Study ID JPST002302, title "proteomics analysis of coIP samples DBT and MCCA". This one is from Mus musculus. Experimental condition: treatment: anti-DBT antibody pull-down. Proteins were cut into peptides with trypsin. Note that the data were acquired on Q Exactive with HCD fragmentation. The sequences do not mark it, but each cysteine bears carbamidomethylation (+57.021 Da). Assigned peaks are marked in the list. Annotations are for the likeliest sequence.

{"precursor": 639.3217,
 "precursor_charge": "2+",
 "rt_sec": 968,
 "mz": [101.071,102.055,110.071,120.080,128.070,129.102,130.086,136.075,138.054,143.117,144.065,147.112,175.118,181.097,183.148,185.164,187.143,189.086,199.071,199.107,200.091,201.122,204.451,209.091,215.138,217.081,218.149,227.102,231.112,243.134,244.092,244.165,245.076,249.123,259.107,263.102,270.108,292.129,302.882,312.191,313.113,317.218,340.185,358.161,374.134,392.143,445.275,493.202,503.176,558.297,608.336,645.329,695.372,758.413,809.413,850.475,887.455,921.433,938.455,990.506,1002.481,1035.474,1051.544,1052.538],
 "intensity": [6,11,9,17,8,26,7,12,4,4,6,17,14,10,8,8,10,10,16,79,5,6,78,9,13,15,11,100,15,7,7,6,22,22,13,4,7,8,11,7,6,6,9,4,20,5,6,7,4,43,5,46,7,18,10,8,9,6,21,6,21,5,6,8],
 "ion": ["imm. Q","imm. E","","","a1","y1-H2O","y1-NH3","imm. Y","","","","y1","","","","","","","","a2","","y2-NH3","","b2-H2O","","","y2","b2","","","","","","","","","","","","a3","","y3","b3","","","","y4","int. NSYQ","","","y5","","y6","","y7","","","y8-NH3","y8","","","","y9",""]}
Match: [+26.0157]-EAIENSYQVAK
Confidence in the match: good
Monoisotopic mass: 1276.6299 Da
Explained intensity: 41%
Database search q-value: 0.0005
From protein: Carnitine O-palmitoyltransferase 1, muscle isoform (Cpt1b, Q924X2)
Protein positions: 528-538
Protein's organism: Mus musculus